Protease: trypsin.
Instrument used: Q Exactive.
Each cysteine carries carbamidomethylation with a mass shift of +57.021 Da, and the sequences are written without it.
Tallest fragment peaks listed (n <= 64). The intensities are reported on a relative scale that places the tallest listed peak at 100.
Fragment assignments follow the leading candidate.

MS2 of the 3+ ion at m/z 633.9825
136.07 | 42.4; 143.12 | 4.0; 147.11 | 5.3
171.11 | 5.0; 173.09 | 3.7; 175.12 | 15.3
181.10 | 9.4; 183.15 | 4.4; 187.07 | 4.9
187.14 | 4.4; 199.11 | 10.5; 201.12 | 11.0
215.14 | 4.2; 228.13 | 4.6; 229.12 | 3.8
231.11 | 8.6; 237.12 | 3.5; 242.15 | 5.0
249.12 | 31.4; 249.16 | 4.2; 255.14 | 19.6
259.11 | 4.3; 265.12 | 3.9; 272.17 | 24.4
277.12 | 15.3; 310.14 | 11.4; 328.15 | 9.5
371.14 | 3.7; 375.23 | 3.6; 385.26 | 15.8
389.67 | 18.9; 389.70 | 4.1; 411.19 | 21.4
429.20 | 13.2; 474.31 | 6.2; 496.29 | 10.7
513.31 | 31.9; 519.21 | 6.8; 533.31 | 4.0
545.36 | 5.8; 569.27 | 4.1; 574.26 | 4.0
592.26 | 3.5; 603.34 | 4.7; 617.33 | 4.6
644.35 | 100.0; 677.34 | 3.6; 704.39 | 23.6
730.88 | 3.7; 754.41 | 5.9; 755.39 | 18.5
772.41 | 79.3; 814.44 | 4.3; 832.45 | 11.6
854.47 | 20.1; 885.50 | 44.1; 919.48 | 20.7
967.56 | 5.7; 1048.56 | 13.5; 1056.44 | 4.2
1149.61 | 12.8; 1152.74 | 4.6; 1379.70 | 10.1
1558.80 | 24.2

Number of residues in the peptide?
The peptide has 15 residues.

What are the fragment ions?
175.12 (y1), 272.17 (y2), 385.26 (y3), 513.31 (y4), 644.35 (y5), 772.41 (y6), 885.50 (y7), 1048.56 (y8), 1149.61 (y9), 1379.70 (y11), 277.12 (b2), 255.14 (y2-NH3), 496.29 (y4-NH3), 755.39 (y6-NH3), 259.11 (b2-H2O), 249.12 (a2), 171.11 (int PT-CO), 181.10 (int PT-H2O), 199.11 (int PT), 237.12 (int TY-CO), 242.15 (int LQ), 265.12 (int TY), 310.14 (int PTE-H2O), 328.15 (int PTE), 429.20 (int PTET), 592.26 (int PTETY), 136.07 (imm. Y)

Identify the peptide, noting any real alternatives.
EFFPTETYLQMQLPR
Confidence in the match: 0.99
Likely co-fragmented peptide: ITTVDILNLSQTEVLSR/3 at m/z 634.69, with 215.14 (b2), 375.23 (y3), 474.31 (y4), 603.34 (y5), 704.39 (y6), 832.45 (y7), 919.48 (y8)